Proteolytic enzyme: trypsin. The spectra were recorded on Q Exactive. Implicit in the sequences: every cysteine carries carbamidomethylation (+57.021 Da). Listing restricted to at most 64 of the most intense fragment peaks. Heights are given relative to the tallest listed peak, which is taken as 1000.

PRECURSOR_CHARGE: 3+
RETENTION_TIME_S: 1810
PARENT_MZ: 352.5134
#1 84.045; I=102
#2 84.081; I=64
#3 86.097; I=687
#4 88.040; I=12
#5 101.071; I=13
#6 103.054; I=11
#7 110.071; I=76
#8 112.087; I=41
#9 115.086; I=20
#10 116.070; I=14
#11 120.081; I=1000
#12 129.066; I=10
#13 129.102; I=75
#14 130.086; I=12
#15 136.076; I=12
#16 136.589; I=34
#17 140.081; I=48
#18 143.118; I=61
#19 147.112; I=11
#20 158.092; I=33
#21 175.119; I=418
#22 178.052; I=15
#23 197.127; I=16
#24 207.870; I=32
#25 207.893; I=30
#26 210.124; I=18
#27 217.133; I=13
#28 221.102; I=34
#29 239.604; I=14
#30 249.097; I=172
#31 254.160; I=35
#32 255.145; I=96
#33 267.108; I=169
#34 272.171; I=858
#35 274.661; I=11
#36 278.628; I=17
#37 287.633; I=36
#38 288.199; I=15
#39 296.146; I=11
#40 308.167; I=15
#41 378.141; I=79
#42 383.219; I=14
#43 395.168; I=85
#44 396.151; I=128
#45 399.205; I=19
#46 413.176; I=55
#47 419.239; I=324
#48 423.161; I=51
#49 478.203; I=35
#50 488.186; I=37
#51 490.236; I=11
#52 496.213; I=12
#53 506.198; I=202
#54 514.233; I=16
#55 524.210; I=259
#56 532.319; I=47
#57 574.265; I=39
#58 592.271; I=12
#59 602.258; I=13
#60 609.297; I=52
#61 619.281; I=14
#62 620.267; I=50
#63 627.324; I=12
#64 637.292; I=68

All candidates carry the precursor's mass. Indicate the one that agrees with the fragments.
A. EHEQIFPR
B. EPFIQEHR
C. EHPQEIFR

Answer A: EHEQIFPR.

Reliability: 99%
Annotation: imm E-H2O = 84.05, imm L/I = 86.10, imm Q = 101.07, imm H = 110.07, imm R-NH3 = 112.09, imm F = 120.08, y2++ = 136.59, y1-NH3 = 158.09, y1 = 175.12, y3++ = 210.12, b2-H2O = 249.10, y2-H2O = 254.16, y2-NH3 = 255.15, b2 = 267.11, y2 = 272.17, b3-H2O = 378.14, internal-HEQ = 395.17, b3 = 396.15, y3 = 419.24, a4 = 496.21, b4-H2O = 506.20, b4 = 524.21, y4 = 532.32, a5 = 609.30, b5-H2O = 619.28, b5-NH3 = 620.27, b5 = 637.29